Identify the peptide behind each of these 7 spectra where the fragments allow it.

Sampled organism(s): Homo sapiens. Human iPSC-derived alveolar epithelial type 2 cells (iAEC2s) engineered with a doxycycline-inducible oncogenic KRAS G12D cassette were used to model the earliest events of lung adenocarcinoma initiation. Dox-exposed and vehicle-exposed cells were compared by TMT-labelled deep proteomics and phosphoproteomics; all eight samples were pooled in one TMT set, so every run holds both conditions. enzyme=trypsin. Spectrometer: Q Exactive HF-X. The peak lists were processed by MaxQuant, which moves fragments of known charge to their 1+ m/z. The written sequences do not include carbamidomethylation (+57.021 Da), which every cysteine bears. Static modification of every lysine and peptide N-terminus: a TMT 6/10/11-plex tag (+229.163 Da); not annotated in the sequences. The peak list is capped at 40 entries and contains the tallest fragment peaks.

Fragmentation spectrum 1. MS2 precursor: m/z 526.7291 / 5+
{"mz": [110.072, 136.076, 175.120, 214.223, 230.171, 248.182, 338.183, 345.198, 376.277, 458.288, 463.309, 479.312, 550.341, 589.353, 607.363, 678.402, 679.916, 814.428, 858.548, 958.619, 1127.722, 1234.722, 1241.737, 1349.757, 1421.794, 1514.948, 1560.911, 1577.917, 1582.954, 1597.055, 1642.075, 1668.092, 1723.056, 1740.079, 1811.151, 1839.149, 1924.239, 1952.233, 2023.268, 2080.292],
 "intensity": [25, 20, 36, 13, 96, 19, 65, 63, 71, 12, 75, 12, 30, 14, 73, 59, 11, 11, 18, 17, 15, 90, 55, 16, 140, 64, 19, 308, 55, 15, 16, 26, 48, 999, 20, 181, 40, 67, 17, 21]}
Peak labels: tag ion 230.171 | y1 376.277 | y2 463.309 | y3 550.341 | y4-H2O 589.353 | y4 607.363 | y5 678.402 | b9-NH3 1723.056 | b9 1740.079 | a10 1811.151 | b10 1839.149 | a11 1924.239 | b11 1952.233 | b12 2023.268 | b13 2080.292
Putative peptide: RKPQAEKVDVIAGSSK
ID confidence: 90%
Not ruled out: none found
Monoisotopic mass: 2628.6098 Da | Precursor error: -0.3 ppm | Share of listed intensity explained: 61% | Bond coverage: 7 of 15 | Organism: Homo sapiens

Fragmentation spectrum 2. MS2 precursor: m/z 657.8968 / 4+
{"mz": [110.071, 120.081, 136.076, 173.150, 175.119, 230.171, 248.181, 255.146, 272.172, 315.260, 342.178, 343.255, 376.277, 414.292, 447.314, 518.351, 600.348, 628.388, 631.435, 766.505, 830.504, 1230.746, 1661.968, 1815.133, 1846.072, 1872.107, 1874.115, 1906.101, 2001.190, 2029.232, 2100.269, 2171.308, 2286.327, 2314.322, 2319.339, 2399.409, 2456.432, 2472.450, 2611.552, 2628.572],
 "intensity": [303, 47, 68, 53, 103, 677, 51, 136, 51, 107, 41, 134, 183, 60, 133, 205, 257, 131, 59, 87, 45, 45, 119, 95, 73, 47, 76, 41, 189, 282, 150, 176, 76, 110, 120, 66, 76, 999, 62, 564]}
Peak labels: y1 175.119 | tag ion 230.171 | y2-NH3 255.146 | y2 272.172 | a1 315.260 | y3-NH3 342.178 | b1 343.255 | b2 414.292 | y6 600.348 | b4 628.388 | b8 1230.746 | b11 1815.133 | y15 2001.190 | b13 2029.232 | b14 2100.269 | b15 2171.308 | y18 2286.327 | precursor 2628.572
Putative peptide: LAVDKSASLKNVDAAVSPR
ID confidence: 99%
Not ruled out: none found
Monoisotopic mass: 2627.5579 Da | Precursor error: +0.1 ppm | Share of listed intensity explained: 52% | Bond coverage: 10 of 18 | Organism: Homo sapiens

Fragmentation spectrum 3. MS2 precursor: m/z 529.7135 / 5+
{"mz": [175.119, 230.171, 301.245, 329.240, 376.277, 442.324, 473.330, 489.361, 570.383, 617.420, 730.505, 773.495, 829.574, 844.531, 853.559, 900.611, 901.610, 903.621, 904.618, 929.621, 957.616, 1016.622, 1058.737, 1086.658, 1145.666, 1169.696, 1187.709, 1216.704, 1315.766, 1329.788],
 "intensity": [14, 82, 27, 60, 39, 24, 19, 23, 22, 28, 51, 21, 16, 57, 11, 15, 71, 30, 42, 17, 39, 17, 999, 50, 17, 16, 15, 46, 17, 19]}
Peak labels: y1 175.119 | tag ion 230.171 | b3 773.495 | b4 844.531 | y5 853.559 | a5 929.621 | b5 957.616 | y6 1016.622 | b6 1086.658 | y7 1145.666 | b7-H2O 1169.696 | b7 1187.709 | y8 1216.704 | b8 1315.766 | y9 1329.788
Putative peptide: GKEAIETQLAEYHKLAR
ID confidence: 99%
Not ruled out: none found
Monoisotopic mass: 2643.5317 Da | Precursor error: -0.2 ppm | Share of listed intensity explained: 23% | Bond coverage: 11 of 16 | Organism: Homo sapiens

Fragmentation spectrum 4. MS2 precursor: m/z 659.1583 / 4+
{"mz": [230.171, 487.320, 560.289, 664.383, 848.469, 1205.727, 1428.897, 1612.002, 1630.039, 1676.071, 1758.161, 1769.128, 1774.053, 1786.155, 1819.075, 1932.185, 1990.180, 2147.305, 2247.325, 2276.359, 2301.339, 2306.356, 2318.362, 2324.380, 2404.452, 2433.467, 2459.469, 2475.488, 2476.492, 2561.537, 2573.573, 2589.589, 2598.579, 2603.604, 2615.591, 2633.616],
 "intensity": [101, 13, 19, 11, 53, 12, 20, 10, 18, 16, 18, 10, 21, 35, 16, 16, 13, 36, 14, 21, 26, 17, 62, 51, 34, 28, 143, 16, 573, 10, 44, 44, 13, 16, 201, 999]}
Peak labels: tag ion 230.171 | b2 487.320 | y5 664.383 | y7 848.469 | y8 1205.727 | b9 1428.897 | y10 1676.071 | a10 1758.161 | b10-NH3 1769.128 | b10 1786.155 | y15 2147.305 | precursor 2633.616
Putative peptide: TRPSSTVIKKPSGGSSK
ID confidence: 90%
Not ruled out: none found
Monoisotopic mass: 2632.6047 Da | Precursor error: -0.2 ppm | Share of listed intensity explained: 48% | Bond coverage: 5 of 16 | Organism: Homo sapiens

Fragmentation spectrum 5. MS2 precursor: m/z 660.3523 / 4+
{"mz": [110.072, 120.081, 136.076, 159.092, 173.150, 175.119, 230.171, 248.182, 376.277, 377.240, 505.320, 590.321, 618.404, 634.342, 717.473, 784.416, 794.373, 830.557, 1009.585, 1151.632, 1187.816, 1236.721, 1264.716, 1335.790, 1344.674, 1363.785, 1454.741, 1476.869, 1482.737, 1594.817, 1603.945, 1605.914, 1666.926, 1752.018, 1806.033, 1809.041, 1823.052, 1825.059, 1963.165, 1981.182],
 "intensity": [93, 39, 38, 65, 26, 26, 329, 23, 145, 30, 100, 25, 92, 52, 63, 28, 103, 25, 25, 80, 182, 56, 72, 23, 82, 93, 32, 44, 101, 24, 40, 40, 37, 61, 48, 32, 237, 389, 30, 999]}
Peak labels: imm. H 110.072 | imm. F 120.081 | y1 175.119 | tag ion 230.171 | b3 634.342
Putative peptide: QFELSEQTKLPM(ox)FLHCR
ID confidence: 60%
Not ruled out: none found

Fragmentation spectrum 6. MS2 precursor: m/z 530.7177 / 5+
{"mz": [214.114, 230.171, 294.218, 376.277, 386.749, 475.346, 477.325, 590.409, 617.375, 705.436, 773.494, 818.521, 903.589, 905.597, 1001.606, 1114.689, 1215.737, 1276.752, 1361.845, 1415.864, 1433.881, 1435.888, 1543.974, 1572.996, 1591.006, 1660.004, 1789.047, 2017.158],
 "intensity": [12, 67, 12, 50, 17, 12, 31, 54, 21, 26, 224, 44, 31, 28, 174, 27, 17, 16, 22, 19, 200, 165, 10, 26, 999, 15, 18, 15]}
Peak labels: tag ion 230.171 | y1 376.277 | y2 475.346 | b10 1660.004 | b11 1789.047 | b13 2017.158
Putative peptide: SLKAGNASKDEIDSAVK
ID confidence: 90%
Not ruled out: none found
Monoisotopic mass: 2648.5520 Da | Precursor error: +0.0 ppm | Share of listed intensity explained: 7% | Bond coverage: 5 of 16 | Organism: Homo sapiens

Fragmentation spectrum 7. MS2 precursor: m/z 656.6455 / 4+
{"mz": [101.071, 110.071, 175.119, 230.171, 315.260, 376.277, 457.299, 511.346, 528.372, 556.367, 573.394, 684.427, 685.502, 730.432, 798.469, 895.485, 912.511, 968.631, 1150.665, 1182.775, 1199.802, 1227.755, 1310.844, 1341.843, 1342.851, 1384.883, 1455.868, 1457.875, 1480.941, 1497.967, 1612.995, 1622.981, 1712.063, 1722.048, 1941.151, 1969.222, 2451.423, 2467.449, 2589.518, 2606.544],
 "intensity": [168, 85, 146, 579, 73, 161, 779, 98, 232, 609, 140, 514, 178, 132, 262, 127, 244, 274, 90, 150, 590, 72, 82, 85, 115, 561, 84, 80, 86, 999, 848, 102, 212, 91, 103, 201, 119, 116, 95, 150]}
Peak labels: imm. Q 101.071 | y1 175.119 | tag ion 230.171 | a1 315.260 | b2 457.299 | a3 528.372 | b3 556.367 | b4 684.427 | b5 798.469 | b6-NH3 895.485 | b6 912.511 | y6-NH3 1182.775 | y6 1199.802 | y7-NH3 1310.844 | y8 1384.883 | y9-NH3 1480.941 | y9 1497.967 | y10 1612.995 | y11 1712.063
Putative peptide: INVQNNVDLGQPVKNKR
ID confidence: 99%
Not ruled out: none found
Monoisotopic mass: 2622.5538 Da | Precursor error: -0.3 ppm | Share of listed intensity explained: 74% | Bond coverage: 10 of 16 | Organism: Homo sapiens